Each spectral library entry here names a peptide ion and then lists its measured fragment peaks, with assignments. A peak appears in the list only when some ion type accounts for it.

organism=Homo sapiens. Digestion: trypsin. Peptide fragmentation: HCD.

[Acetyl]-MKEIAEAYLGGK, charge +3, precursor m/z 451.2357
* 102.055 222 = immonium E
* 104.053 29 = immonium M
* 129.102 458 = y1-H2O
* 130.086 194 = y1-NH3
* 136.076 953 = immonium Y
* 146.063 184 = a1
* 147.113 255 = y1
* 171.113 118 = internal LG
* 173.091 56 = internal AE-CO
* 186.124 103 = y2-H2O
* 201.087 129 = internal AE
* 204.134 317 = y2
* 207.113 141 = internal AY-CO
* 228.134 31 = internal LGG
* 235.108 92 = internal AY
* 243.144 26 = y3-H2O
* 249.160 141 = internal YL-CO
* 261.156 999 = y3
* 272.124 40 = internal AEA
* 277.153 53 = internal YL
* 284.142 58 = b2-H2O
* 302.154 57 = b2
* 374.240 612 = y4
* 413.185 73 = b3-H2O
* 431.194 134 = b3
* 526.270 31 = b4-H2O
* 537.304 279 = y5
* 544.281 31 = b4
* 597.305 28 = b5-H2O
* 608.340 220 = y6
* 615.316 28 = b5
* 719.374 68 = y7-H2O
* 737.381 81 = y7
Est. probability: 0.99

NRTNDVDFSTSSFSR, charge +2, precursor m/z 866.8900
* 112.087 36 = immonium R-NH3
* 120.081 90 = immonium F
* 158.092 37 = y1-NH3
* 175.118 175 = y1
* 235.106 27 = internal FS
* 245.123 73 = y2-NH3
* 254.124 152 = b2-NH3
* 262.150 40 = y2
* 271.150 107 = b2
* 331.124 26 = internal TND
* 392.192 47 = y3-NH3
* 409.218 29 = y3
* 486.240 35 = b4
* 496.250 44 = y4
* 566.753 25 = b10-H2O(2+)
* 583.287 54 = y5
* 584.239 86 = b5-NH3
* 601.266 740 = b5
* 684.332 48 = y6
* 700.333 80 = b6
* 771.360 110 = y7
* 798.335 74 = b7-NH3
* 801.358 37 = y14-NH3(2+)
* 815.361 702 = b7
* 857.889 397 = prec-H2O(2+)
* 858.385 999 = prec-NH3(2+)
* 900.418 37 = y8-H2O
* 918.427 759 = y8
* 962.428 63 = b8
* 1016.433 25 = y9-NH3
* 1033.454 206 = y9
* 1049.458 52 = b9
* 1114.509 27 = y10-H2O
* 1132.522 539 = y10
* 1150.510 34 = b10
* 1219.520 24 = b11-H2O
* 1230.531 24 = y11-NH3
* 1237.538 31 = b11
* 1247.543 56 = y11
* 1306.554 31 = b12-H2O
* 1324.574 36 = b12
* 1361.590 85 = y12
* 1462.637 120 = y13
* 1558.672 34 = b14
* 1559.671 36 = b14+i
Est. probability: 0.90